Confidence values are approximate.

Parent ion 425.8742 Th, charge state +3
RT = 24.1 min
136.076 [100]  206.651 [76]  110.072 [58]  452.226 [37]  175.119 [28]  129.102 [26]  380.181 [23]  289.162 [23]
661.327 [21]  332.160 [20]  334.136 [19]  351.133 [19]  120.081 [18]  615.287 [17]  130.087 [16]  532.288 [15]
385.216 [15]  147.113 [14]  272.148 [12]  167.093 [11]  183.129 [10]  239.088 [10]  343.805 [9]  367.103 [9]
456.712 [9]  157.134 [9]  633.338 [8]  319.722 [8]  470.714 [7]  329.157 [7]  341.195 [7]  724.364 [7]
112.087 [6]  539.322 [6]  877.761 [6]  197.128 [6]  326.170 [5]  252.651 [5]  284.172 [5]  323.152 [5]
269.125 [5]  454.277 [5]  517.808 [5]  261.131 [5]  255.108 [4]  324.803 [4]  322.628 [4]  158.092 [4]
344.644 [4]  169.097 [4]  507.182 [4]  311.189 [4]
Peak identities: 112.087: immonium R-17, 120.081: immonium F, 136.076: immonium Y, 158.092: y1-17, 175.119: y1, 289.162: y2, 385.216: b3, 452.226: y3, 532.288: b4, 615.287: y4, 633.338: a5, 661.327: b5
Top candidate: LRDFEYYNR (99%)
Chemical formula: C58H82N16O17
Calculated mass: 1274.6044 Da
Precursor mass error: -2.8 ppm
Cleavages seen: 6 of 8
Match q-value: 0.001
Taxon: Pyrococcus furiosus
Measured neutral mass: 1274.601 Da

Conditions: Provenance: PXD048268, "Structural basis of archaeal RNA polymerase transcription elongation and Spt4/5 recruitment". Sample organism: Pyrococcus furiosus. The sample: strain: HisOnly; material: His-tag affinity eluate from cell lysate; genotype: plasmid expressing 6xHis-tag only; treatment: pulldown bait: His-tag only (control); time: 12 hours growth; medium: half-strength SME with yeast extract, peptone, pyruvate; setting: 95 °C, anaerobic. Protease: trypsin. The mass spectrometer was Q Exactive HF.